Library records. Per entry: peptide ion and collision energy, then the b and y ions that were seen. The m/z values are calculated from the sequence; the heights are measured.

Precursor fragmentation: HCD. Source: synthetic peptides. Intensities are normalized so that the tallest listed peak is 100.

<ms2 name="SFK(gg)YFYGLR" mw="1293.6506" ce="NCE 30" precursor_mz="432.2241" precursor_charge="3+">
<mz_array>175.119 235.108 239.126 254.648 288.203 345.224 477.246 508.288 530.782 640.309 655.356 787.377 818.420</mz_array>
<intensity_array>19 10 2 5 6 86 17 100 4 11 36 7 16</intensity_array>
<annotation>"y1+" "b2+" "b3++" "y4++" "y2+" "y3+" "b3+" "y4+" "y7++" "b4+" "y5+" "b5+" "y6+"</annotation>
</ms2>

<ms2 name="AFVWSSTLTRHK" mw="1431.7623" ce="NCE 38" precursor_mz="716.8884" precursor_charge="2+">
<mz_array>147.113 219.113 284.172 318.181 440.273 504.261 541.320 558.301 654.405 755.452 779.372 842.484 929.516 1115.596</mz_array>
<intensity_array>19 100 17 21 5 4 10 11 6 12 3 29 72 59</intensity_array>
<annotation>"y1+" "b2+" "y2+" "b3+" "y3+" "b4+" "y4+" "y9++" "y5+" "y6+" "b7+" "y7+" "y8+" "y9+"</annotation>
</ms2>

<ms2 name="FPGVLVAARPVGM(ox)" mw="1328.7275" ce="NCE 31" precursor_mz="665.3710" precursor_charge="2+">
<mz_array>166.053 223.075 245.128 302.150 401.218 419.196 514.302 554.337 575.297 591.837 613.371 646.334 684.408 717.371 816.440 911.546 929.524 1028.592 1085.614 1107.667 1164.689 1182.666</mz_array>
<intensity_array>4 9 22 47 43 17 28 3 13 42 14 36 5 92 92 12 100 9 37 3 1 3</intensity_array>
<annotation>"y1+" "y2+" "b2+" "b3+" "b4+" "y4+" "b5+" "b11++" "y5+" "y12++" "b6+" "y6+" "b7+" "y7+" "y8+" "b9+" "y9+" "y10+" "y11+" "b11+" "b12+" "y12+"</annotation>
</ms2>

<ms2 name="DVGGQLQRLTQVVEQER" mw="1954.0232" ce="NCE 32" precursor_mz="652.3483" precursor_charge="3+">
<mz_array>175.119 215.103 272.124 427.728 432.220 457.204 561.263 629.349 660.331 693.378 749.920 759.400 813.950 842.460 854.448 870.971 887.458 967.532 988.506 1068.580</mz_array>
<intensity_array>4 11 3 3 4 2 10 4 15 13 18 10 9 12 4 100 8 3 4 2</intensity_array>
<annotation>"y1+" "b2+" "b3+" "b8++" "y3+" "b5+" "y4+" "y10++" "y5+" "y11++" "y12++" "y6+" "y13++" "y14++" "b8+" "y15++" "y7+" "b9+" "y8+" "b10+"</annotation>
</ms2>

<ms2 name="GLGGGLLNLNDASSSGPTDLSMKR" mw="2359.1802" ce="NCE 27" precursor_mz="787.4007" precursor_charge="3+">
<mz_array>171.113 175.119 228.134 285.156 303.214 317.689 342.177 434.254 455.261 474.253 502.763 521.286 546.279 568.345 589.795 633.311 634.370 668.830 682.388 726.343 749.397 783.365 795.472 839.907 850.445 896.928 947.498 953.470 1004.519 1010.012 1024.542 1038.523 1067.034 1091.551 1093.542 1095.545 1178.583 1265.615 1336.653 1356.675 1451.679 1565.722 1678.807 1792.849</mz_array>
<intensity_array>23 16 24 19 4 3 14 4 23 10 10 12 6 9 8 12 18 12 2 13 6 53 3 45 4 100 21 98 20 15 4 19 17 16 4 83 14 17 11 1 5 6 2 2</intensity_array>
<annotation>"b2+" "y1+" "b3+" "b4+" "y2+" "y5++" "b5+" "y3+" "b6+" "y8++" "y9++" "y4+" "y10++" "b7+" "y11++" "y12++" "y5+" "y13++" "b8+" "y14++" "y6+" "y15++" "b9+" "y16++" "y7+" "y17++" "y8+" "y18++" "y9+" "y19++" "b11+" "y20++" "y21++" "y10+" "b23++" "y22++" "y11+" "y12+" "y13+" "b15+" "y14+" "y15+" "y16+" "y17+"</annotation>
</ms2>

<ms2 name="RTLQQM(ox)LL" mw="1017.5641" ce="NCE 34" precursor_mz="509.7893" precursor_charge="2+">
<mz_array>132.102 245.186 250.153 258.156 314.182 371.240 387.700 392.221 499.299 520.280 627.357 774.393 887.477</mz_array>
<intensity_array>13 21 25 4 42 24 56 3 67 1 100 75 13</intensity_array>
<annotation>"y1+" "y2+" "b4++" "b2+" "b5++" "b3+" "b6++" "y3+" "b4+" "y4+" "b5+" "b6+" "b7+"</annotation>
</ms2>

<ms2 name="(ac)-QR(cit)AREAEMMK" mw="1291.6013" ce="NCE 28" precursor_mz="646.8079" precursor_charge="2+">
<mz_array>147.113 278.153 378.193 399.199 409.194 442.715 483.231 538.236 555.300 561.773 609.273 684.342 738.316 755.379 884.422 894.417 965.454 1015.463 1122.539 1146.503</mz_array>
<intensity_array>63 52 3 1 33 15 3 7 7 15 9 9 8 10 100 6 14 99 9 69</intensity_array>
<annotation>"y1+" "y2+" "b6++" "b3+" "y3+" "b7++" "y8++" "y4+" "b4+" "y9++" "y5+" "b5+" "y6+" "b6+" "b7+" "y7+" "y8+" "b8+" "y9+" "b9+"</annotation>
</ms2>

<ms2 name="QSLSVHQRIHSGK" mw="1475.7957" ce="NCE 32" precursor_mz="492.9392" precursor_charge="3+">
<mz_array>147.113 204.134 291.166 413.238 428.225 481.768 531.302 574.818 631.360 665.852 674.876 697.410 825.469 962.528</mz_array>
<intensity_array>24 21 34 14 10 90 41 100 62 24 34 10 14 7</intensity_array>
<annotation>"y1+" "y2+" "y3+" "y7++" "y4+" "y8++" "y9++" "y10++" "y11++" "b12++" "y12++" "y6+" "y7+" "y8+"</annotation>
</ms2>

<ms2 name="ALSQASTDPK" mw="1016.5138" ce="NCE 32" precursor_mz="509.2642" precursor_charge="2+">
<mz_array>147.113 185.128 244.166 272.160 359.193 400.219 417.204 471.256 547.272 618.309 746.368 774.363 833.400 946.484</mz_array>
<intensity_array>9 34 100 6 5 2 5 4 18 46 13 2 78 1</intensity_array>
<annotation>"y1+" "b2+" "y2+" "b3+" "y3+" "b4+" "y8++" "b5+" "y5+" "y6+" "y7+" "b8+" "y8+" "y9+"</annotation>
</ms2>

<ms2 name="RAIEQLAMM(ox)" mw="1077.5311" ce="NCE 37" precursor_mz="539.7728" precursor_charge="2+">
<mz_array>166.053 228.146 297.094 299.669 341.230 356.211 368.131 457.250 470.272 481.215 598.331 609.273 711.415 782.452 913.492</mz_array>
<intensity_array>100 4 38 5 5 2 5 8 16 3 42 4 32 46 14</intensity_array>
<annotation>"y1+" "b2+" "y2+" "b5++" "b3+" "b6++" "y3+" "b8++" "b4+" "y4+" "b5+" "y5+" "b6+" "b7+" "b8+"</annotation>
</ms2>

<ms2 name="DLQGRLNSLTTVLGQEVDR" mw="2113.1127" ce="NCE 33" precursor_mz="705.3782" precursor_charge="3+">
<mz_array>175.119 229.118 290.146 389.214 399.217 442.733 499.275 518.257 646.315 703.337 797.426 816.421 884.458 915.489 943.508 997.543 1016.537 1098.590 1117.585 1199.638 1298.706</mz_array>
<intensity_array>33 11 7 11 4 11 33 7 15 100 7 89 19 19 11 15 22 4 11 11 4</intensity_array>
<annotation>"y1+" "b2+" "y2+" "y3+" "b7++" "b8++" "b9++" "y4+" "y5+" "y6+" "b7+" "y7+" "b8+" "y8+" "y17++" "b9+" "y9+" "b10+" "y10+" "b11+" "b12+"</annotation>
</ms2>

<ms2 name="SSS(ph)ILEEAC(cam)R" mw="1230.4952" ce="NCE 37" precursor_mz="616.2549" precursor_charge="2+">
<mz_array>175.071 175.119 335.150 342.070 406.187 535.229 664.272 777.356 890.440 1057.438</mz_array>
<intensity_array>10 16 7 4 23 44 87 100 17 2</intensity_array>
<annotation>"b2+" "y1+" "y2+" "b3+" "y3+" "y4+" "y5+" "y6+" "y7+" "y8+"</annotation>
</ms2>

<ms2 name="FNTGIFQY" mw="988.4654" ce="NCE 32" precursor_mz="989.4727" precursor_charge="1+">
<mz_array>182.081 262.119 310.140 363.166 420.188 457.208 533.272 680.340 728.361</mz_array>
<intensity_array>7 100 45 31 94 32 56 14 9</intensity_array>
<annotation>"y1+" "b2+" "y2+" "b3+" "b4+" "y3+" "b5+" "b6+" "y6+"</annotation>
</ms2>